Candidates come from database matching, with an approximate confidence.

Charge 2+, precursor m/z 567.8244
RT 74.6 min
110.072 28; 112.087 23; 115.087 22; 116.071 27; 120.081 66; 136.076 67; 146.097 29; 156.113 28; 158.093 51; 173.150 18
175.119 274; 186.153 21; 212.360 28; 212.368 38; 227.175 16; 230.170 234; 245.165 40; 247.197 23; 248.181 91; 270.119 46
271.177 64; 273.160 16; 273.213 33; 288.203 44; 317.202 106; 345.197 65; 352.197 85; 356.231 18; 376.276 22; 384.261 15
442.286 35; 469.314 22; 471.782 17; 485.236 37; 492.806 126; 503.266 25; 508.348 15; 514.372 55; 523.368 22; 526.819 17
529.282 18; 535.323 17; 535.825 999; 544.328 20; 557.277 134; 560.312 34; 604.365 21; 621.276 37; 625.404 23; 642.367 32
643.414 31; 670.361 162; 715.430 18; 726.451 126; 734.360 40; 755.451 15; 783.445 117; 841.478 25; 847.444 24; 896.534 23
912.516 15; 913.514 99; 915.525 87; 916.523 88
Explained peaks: imm(R-17) (112.09) | y1-17 (158.09) | y1 (175.12) | cleaved tag (230.17) | y2-17 (271.18) | y2 (288.20) | a1 (317.20) | b1 (345.20) | y3-17 (384.26) | y4 (514.37) | precursor-64^2 (535.83) | b3-64 (557.28) | b3 (621.28) | y5-18 (625.40) | y5 (643.41) | b4-64 (670.36) | y6-64 (726.45) | b4 (734.36) | b5-64 (783.45) | b5 (847.44) | b6-64 (896.53)
Best hit: [+229.1629]-DM[+15.9949]EIILR
Probability correct: 0.99
Mods: a TMT 6/10/11-plex tag on the N-terminus and oxidation on M2
Formula: C46[13C]4H88N11[15N]O15S
Monoisotopic mass: 1133.6317 Da
Precursor error: +2.2 ppm
Matched intensity: 63%
Cleavages seen: 6 of 6
Order not shown by the fragments: none

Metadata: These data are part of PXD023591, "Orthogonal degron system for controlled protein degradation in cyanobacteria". Organism: Synechococcus elongatus PCC 7942 = FACHB-805. Sample details: strain: PCC 7942; method: TMT labelling, nanoLC-MS/MS Q Exactive HF-X, HCD DDA; mixed conditions: uninduced, 2 h induced, 4 h induced degron system (3 replicates each). Peptides were produced with trypsin as the protease.